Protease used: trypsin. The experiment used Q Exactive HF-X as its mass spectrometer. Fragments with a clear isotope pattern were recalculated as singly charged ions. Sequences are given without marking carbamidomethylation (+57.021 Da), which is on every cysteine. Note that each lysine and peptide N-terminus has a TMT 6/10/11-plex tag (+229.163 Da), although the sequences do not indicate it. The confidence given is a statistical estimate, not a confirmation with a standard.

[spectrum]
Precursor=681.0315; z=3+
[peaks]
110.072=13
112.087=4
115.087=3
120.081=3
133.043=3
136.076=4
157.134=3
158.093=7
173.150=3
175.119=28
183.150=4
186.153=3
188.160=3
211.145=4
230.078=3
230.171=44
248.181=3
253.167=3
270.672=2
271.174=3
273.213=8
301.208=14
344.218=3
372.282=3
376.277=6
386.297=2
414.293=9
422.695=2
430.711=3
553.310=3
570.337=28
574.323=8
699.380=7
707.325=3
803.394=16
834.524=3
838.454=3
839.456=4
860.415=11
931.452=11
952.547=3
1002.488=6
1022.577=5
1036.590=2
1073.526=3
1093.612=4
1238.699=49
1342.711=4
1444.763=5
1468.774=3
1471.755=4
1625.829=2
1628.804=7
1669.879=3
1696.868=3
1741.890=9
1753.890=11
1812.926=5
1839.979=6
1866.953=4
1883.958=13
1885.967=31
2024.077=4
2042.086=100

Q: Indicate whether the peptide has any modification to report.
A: No, nothing to report.

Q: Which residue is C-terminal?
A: Arginine, symbol R.

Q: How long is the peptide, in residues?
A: A total of 19 residues.

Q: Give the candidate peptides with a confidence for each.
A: ALCGGDGAAALREPGAGLR (0.99)

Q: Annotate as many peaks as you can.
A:
imm. R-NH3	112.087
imm. C(cam)	133.043
y1-NH3	158.093
y1	175.119
GGD internal	230.078
intact tag	230.171
y2-NH3	271.174
a1	273.213
b1	301.208
a2	386.297
b2	414.293
y6-NH3	553.310
y6	570.337
b3	574.323
y7	699.380
b6	803.394
y8-NH3	838.454
b7	860.415
b8	931.452
b9	1002.488
y10-NH3	1022.577
b10	1073.526
y11-NH3	1093.612
y13	1238.699
b12	1342.711
b13	1471.755
b15	1625.829
b16	1696.868
b17	1753.890